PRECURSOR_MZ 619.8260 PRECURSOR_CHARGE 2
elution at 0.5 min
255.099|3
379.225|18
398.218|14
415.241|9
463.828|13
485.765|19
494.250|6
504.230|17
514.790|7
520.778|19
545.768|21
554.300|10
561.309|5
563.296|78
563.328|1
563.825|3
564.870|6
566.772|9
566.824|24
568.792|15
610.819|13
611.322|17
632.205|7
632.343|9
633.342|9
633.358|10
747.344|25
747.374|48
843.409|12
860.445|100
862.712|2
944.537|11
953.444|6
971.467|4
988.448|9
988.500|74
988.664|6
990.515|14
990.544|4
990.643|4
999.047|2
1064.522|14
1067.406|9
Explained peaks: 561.309 y4, 632.343 y5 +A, 747.374 y6 +D, 860.445 y7 +L, 988.500 y8 +Q, 563.296 y9^2 +H, 1064.522 b9, 415.241 y3-NH3, 843.409 y7-NH3, 971.467 y8-NH3, 485.765 y8-H2O^2, 610.819 prec-H2O^2, 611.322 prec-NH3^2
Proposed peptide: LHQLDAEKER
Estimated confidence: 99%
Modifications: none; Molecular formula: C52H87N17O18; Cleavages seen: 7 of 9; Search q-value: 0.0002; Measured neutral mass: 1237.637 Da; Residues the ladder does not order: E7-E9

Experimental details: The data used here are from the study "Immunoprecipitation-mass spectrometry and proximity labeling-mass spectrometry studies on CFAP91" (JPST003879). Organism: Mus musculus. Experimental condition: method: nanoLC-MS/MS, timsTOF Pro. The digestion used trypsin.